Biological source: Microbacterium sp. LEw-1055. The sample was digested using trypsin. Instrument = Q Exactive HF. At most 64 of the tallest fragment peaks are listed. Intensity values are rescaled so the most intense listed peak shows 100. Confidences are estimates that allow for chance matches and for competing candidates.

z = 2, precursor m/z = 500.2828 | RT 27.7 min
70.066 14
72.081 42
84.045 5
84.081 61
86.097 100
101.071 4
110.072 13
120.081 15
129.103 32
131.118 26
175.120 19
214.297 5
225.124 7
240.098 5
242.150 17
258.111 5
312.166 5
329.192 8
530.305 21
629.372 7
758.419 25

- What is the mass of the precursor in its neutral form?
  998.551 Da, i.e. (m/z − 1.00728) × 2.

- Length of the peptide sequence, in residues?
  A total of 9 residues.

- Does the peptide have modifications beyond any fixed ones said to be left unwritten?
  No modification to report.

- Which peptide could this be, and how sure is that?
  IQEVAGQVR 99%

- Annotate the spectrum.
  * 72.08 = immonium V
* 84.05 = immonium E-H2O
* 86.10 = immonium L/I
* 101.07 = immonium Q
* 175.12 = y1
* 225.12 = b2-NH3
* 240.10 = int. QE-H2O
* 242.15 = b2
* 258.11 = int. QE
* 530.31 = y5
* 629.37 = y6
* 758.42 = y7

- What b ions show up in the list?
  b2.

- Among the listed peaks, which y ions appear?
  y1, y5, y6 and y7.

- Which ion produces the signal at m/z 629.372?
  The annotation at m/z 629.372 is y6, which stands for the last 6 residues (VAGQVR), charge 1+.

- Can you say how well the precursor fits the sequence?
  Error +0.2 ppm vs. calculated m/z 500.2827.